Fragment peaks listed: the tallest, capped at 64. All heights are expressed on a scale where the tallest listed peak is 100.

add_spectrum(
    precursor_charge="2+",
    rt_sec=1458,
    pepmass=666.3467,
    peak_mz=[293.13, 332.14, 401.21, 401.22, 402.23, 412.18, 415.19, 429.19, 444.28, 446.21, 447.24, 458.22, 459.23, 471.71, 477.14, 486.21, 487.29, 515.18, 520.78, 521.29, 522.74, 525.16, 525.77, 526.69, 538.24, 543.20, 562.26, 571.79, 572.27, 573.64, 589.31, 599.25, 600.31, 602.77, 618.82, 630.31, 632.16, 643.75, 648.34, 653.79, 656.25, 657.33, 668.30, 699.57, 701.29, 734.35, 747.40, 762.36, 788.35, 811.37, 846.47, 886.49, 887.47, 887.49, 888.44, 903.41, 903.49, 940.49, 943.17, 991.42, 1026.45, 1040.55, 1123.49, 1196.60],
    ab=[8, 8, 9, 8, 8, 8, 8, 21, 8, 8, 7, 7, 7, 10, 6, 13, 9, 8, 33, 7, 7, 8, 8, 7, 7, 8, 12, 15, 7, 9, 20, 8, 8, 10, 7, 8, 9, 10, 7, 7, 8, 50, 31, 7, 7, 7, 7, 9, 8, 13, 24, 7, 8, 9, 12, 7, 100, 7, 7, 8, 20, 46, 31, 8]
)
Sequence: PGHHGPVYALQR, 0.85
Error: -8.0 ppm
Observed mass: 1330.679 Da
Explained peaks:
m/z 332.14: internal GHH
m/z 429.19: b4
m/z 486.21: b5
m/z 487.29: y4
m/z 520.78: y9++
m/z 589.31: y10++
m/z 657.33: p-H2O++
m/z 846.47: y7
m/z 903.49: y8
m/z 1040.55: y9

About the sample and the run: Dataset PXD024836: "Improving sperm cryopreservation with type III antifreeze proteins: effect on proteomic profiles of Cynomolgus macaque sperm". Recorded for this sample: organism: Macaca fascicularis; material: sperm. The peptides come from proteins digested with trypsin. Run on timsTOF Pro.